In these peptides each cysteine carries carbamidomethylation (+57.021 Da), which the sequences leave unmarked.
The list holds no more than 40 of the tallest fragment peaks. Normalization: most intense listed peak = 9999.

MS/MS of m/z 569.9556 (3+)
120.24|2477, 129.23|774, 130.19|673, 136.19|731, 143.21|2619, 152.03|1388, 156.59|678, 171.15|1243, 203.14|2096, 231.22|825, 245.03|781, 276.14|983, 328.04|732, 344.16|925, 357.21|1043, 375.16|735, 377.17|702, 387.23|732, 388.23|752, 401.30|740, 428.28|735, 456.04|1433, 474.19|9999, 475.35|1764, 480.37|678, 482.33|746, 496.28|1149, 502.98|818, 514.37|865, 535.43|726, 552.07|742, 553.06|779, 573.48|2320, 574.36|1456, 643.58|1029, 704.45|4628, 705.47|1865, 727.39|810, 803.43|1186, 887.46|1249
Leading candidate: GLTELFDEVMVPTEK
Assignment confidence: 0.99
PTMs: none | Precursor mass error: +0.7 ppm | Share of listed intensity explained: 63% | Bonds covered: 9 of 14 | Organism: Methylorubrum extorquens | Measured neutral mass: 1706.845 Da
Identified fragments:
120.24|2477 "F immonium", 129.23|774 "y1-H2O", 130.19|673 "n/a", 136.19|731 "n/a", 143.21|2619 "a2", 152.03|1388 "n/a", 156.59|678 "n/a", 171.15|1243 "b2", 203.14|2096 "n/a", 231.22|825 "n/a", 245.03|781 "n/a", 276.14|983 "y2", 328.04|732 "n/a", 344.16|925 "n/a", 357.21|1043 "n/a", 375.16|735 "n/a", 377.17|702 "y3", 387.23|732 "n/a", 388.23|752 "n/a", 401.30|740 "b4", 428.28|735 "n/a", 456.04|1433 "n/a", 474.19|9999 "y4", 475.35|1764 "y4 iso1", 480.37|678 "n/a", 482.33|746 "n/a", 496.28|1149 "b5-H2O", 502.98|818 "b9++", 514.37|865 "b5", 535.43|726 "n/a", 552.07|742 "n/a", 553.06|779 "n/a", 573.48|2320 "y5", 574.36|1456 "n/a", 643.58|1029 "n/a", 704.45|4628 "y6", 705.47|1865 "y6 iso1", 727.39|810 "n/a", 803.43|1186 "y7", 887.46|1249 "b8-H2O"

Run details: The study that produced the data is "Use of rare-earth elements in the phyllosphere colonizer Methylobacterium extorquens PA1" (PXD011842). Sample from Methylorubrum extorquens PA1. Experimental condition: strain: PA1; material: bacterial cells. Digestion of the proteins employed trypsin. The spectra come from Orbitrap Fusion, and fragmentation was by HCD. Fragment m/z values are accurate only to about 0.5.